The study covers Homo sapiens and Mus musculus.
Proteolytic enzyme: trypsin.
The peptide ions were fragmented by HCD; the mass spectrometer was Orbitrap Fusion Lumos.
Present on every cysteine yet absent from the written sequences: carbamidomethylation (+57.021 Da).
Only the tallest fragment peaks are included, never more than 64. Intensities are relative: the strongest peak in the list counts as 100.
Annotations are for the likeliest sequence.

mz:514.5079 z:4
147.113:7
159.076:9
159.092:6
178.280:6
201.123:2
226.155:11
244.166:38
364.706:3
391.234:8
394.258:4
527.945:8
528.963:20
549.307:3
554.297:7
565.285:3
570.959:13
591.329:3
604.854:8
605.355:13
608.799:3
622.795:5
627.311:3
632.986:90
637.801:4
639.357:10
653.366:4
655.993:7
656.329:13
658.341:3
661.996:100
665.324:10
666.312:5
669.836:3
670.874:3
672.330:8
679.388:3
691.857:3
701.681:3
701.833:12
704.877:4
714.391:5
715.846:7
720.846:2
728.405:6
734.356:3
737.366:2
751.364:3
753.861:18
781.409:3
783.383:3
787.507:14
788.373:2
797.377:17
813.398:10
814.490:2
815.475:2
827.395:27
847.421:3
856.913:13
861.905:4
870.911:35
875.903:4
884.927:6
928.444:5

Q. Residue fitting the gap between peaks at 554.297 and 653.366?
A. Observed difference: 99.069. Matching residue: valine (V). Residue mass: 99.068.

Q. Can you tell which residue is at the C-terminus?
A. That is lysine (K).

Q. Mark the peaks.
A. 147.113 [y1 +K]; 244.166 [y2 +P]; 391.234 [y3 +F]; 554.297 [y4 +Y]; 653.366 [y5 +V]; 591.329 [y9^2]; 527.945 [y12^3 +ERD]; 570.959 [y13^3 +E]; 632.986 [y14^3 +W]; 661.996 [y15^3 +S]; 159.076 [b2 +AS]; 637.801 [b10^2]; 701.833 [b11^2 +Q]; 751.364 [b12^2 +V]; 226.155 [y2-H2O]; 847.421 [y13-NH3^2]; 159.092 [imm(W)]

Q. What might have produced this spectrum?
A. ASWEERDRMIQVYFPK
Probability correct: 0.99